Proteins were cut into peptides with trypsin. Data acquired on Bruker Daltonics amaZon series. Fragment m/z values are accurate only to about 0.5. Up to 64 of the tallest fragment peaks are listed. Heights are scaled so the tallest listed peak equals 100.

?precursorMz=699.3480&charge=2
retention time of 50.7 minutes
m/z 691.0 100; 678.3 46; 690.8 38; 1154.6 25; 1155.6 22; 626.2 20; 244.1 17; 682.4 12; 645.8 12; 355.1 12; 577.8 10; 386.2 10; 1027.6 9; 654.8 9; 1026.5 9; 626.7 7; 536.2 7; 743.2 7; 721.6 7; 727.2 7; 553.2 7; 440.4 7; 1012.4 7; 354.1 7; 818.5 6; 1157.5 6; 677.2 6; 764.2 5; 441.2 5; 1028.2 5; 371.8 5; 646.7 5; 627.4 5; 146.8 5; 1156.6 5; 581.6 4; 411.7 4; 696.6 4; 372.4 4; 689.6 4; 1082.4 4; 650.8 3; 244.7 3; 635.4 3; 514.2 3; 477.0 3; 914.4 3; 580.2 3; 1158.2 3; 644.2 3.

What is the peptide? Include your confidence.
{"RNDGHYGLIQPQ": 0.99}

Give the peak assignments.
y2 244.1; y7 818.5; y9 1012.4; b3 386.2; b5 580.2; b6 743.2; b9 1026.5; b10 1154.6; b10²⁺ 577.8; b11²⁺ 626.2; y3-H2O 354.1; y3-NH3 355.1; prec-H2O²⁺ 690.8; b10 iso1 1155.6